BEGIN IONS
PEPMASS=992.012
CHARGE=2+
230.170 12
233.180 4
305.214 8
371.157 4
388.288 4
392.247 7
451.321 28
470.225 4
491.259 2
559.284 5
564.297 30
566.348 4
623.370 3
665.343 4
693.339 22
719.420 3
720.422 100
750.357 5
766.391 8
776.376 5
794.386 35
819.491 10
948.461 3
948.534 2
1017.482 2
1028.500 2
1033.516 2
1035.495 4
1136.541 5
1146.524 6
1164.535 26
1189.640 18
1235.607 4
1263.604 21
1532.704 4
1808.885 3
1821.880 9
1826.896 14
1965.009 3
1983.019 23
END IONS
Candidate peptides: {"[+304.2071]-SGDETPGSEVPGDK[+304.2071]": 0.99}
Mods: a TMTpro tag on the N-terminus and a TMTpro tag on K14 | Bond coverage: 11 of 13 | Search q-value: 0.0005 | Protein's organism: Homo sapiens | Observed mass: 1982.009 Da | Residues the ladder does not order: G2-D3, P6-G7
Peak labels: [(451.321, "y1"), (566.348, "y2"), (623.370, "y3"), (720.422, "y4"), (819.491, "y5"), (948.534, "y6"), (1189.640, "y9"), (392.247, "b1"), (564.297, "b3"), (693.339, "b4"), (794.386, "b5"), (948.461, "b7"), (1035.495, "b8"), (1164.535, "b9"), (1263.604, "b10"), (1532.704, "b13"), (776.376, "b5-H2O"), (1017.482, "b8-H2O"), (1146.524, "b9-H2O"), (665.343, "a4"), (766.391, "a5"), (1136.541, "a9"), (1235.607, "a10"), (1983.019, "p"), (371.157, "internal-PGSE"), (470.225, "internal-PGSEV"), (305.214, "whole tag")]

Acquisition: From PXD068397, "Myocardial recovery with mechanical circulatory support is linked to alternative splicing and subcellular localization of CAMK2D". The sample was taken from Homo sapiens. Digestion of the proteins employed trypsin. Instrument: Q Exactive HF-X. Fragment m/z values are singly charged equivalents where a charge could be assigned, and as recorded otherwise.